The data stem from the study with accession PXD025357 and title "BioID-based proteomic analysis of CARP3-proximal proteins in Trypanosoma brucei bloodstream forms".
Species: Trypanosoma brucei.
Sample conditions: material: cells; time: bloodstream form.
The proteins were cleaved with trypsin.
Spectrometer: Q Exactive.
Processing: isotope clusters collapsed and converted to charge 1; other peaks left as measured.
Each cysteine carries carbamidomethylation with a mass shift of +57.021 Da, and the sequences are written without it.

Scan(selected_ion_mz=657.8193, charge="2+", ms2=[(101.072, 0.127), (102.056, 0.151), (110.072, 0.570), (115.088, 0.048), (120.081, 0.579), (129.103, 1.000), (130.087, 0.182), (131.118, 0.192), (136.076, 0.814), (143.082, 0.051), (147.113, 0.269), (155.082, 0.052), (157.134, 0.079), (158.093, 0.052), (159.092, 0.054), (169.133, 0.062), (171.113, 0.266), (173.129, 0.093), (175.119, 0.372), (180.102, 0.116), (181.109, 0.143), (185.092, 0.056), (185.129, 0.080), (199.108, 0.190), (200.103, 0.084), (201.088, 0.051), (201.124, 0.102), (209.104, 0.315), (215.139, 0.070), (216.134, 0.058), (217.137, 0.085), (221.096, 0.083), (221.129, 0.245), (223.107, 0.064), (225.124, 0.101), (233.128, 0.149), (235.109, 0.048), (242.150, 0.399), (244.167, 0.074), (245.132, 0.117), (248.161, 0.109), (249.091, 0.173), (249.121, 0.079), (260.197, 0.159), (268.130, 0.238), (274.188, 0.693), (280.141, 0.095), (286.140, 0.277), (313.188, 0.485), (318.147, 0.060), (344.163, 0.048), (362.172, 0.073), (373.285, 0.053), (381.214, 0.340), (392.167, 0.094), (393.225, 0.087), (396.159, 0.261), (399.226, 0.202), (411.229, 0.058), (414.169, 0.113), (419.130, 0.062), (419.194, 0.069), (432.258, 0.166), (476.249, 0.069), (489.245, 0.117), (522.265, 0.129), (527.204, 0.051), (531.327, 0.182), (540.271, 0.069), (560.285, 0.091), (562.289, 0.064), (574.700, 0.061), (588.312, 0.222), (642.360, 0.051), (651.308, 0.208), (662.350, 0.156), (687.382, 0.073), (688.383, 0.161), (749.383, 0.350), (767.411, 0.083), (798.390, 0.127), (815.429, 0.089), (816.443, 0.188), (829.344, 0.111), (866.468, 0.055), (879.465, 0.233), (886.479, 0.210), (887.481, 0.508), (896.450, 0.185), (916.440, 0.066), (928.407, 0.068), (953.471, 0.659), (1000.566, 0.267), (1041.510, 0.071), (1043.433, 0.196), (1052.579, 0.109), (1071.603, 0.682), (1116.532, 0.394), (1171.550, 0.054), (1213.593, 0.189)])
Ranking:
1. TPYGFSSVSDVR (0.99)
Modified residues: none
Chemical formula: C58H87N15O20
Monoisotopic mass: 1313.6252 Da
Precursor mass error: -0.9 ppm
Matched intensity: 29%
Cleavages seen: 9 of 11
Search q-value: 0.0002
Measured neutral mass: 1313.624 Da
Interpreted peaks: 120.081 -> immonium F | 136.076 -> immonium Y | 158.093 -> y1-NH3 | 171.113 -> a2 | 175.119 -> y1 | 199.108 -> b2 | 274.188 -> y2 | 318.147 -> internal PYG | 344.163 -> b3-H2O | 362.172 -> b3 | 419.194 -> b4 | 476.249 -> y4 | 662.350 -> y6 | 749.383 -> y7 | 896.450 -> y8 | 953.471 -> y9 | 1116.532 -> y10 | 1213.593 -> y11